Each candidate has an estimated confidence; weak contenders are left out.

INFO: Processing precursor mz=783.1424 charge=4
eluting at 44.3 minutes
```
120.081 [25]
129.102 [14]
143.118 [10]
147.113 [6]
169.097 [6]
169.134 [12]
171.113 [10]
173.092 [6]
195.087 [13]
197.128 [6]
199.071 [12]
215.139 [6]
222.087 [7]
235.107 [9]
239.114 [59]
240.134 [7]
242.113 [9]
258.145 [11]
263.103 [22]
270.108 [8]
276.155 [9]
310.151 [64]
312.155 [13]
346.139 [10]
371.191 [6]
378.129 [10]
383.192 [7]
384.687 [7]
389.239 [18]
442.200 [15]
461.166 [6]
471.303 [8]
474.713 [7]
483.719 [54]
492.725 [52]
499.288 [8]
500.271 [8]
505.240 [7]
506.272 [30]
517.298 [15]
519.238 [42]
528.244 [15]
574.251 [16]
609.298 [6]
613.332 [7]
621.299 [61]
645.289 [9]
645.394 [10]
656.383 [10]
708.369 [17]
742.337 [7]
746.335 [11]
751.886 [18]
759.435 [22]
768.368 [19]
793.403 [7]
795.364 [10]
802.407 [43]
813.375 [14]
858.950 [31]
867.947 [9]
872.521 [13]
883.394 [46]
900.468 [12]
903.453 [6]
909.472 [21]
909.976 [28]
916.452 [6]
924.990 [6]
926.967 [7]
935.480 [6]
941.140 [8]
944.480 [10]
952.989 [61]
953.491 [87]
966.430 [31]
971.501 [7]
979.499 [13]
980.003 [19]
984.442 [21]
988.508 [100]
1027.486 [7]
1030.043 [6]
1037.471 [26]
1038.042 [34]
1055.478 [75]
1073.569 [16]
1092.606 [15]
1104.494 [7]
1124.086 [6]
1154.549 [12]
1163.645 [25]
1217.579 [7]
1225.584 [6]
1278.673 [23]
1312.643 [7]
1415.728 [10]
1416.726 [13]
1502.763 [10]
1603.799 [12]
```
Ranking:
1. THAPVDFDTAVASTITSHDAGYINKQLEK (99%)
Calculated mass: 3128.5415 Da
Intensity explained: 86%
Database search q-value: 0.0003
Observed mass: 3128.540 Da
Residues whose order the peaks leave open: T1-H2, P4-V5, G21-Y22
Explained peaks: 120.081: imm(F), 129.102: y1-H2O+, 143.118: int(AV-CO), 147.113: y1+, 169.097: int(AP), 169.134: int(PV-CO), 171.113: int(AV), 173.092: int(TA), 197.128: int(PV), 215.139: int(TI), 235.107: int(DF-CO), 239.114: b2+, 258.145: y2-H2O+, 263.103: int(DF), 276.155: y2+, 310.151: b3+, 312.155: int(PVD), 371.191: int(QLE), 378.129: int(DFD), 383.192: int(APVD), 384.687: b7++, 389.239: y3+, 442.200: b8++, 483.719: b9-H2O++, 492.725: b9++, 499.288: y4-H2O+, 500.271: y4-NH3+, 506.272: b5+, 517.298: y4+, 519.238: b10-H2O++, 528.244: b10++, 574.251: int(PVDFD), 621.299: b6+, 645.394: y5+, 708.369: y12++, 751.886: y13++, 759.435: y6+, 768.368: b7+, 793.403: y14-H2O++, 802.407: y14++, 858.950: y15++, 872.521: y7+, 883.394: b8+, 900.468: y16-H2O++, 909.472: y16++, 909.976: y16++ M+1, 944.480: y17-NH3++, 952.989: y17++, 953.491: y17++ M+1, 966.430: b9-H2O+, 979.499: y18-H2O++, 980.003: y18-NH3++, 984.442: b9+, 988.508: y18++, 1027.486: a10+, 1037.471: b10-H2O+, 1038.042: y19++, 1055.478: b10+, 1073.569: y20++, 1092.606: y9+, 1124.086: y21++, 1154.549: b11+, 1163.645: y10+, 1225.584: b12+, 1278.673: y11+, 1415.728: y12+, 1416.726: y12+ M+1, 1502.763: y13+, 1603.799: y14+

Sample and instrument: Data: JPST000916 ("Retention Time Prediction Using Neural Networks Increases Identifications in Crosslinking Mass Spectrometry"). Organism of origin: Escherichia coli. The study develops a neural network (xiRT) to predict chromatographic retention times of crosslinked peptides and uses them to rescore crosslink identifications. Data come from a DSS-crosslinked E. coli lysate separated by SEC, SCX, hSAX and reversed-phase chromatography, and from a crosslinked Fanconi anaemia monoubiquitin ligase complex separated by SCX and reversed phase. Recorded for this sample: material: Fanconi anaemia monoubiquitin ligase complex; extract: SCX fractionation; fraction: SCX 25 to 28. The protein sample was treated with trypsin for digestion. Acquisition was done on Q Exactive.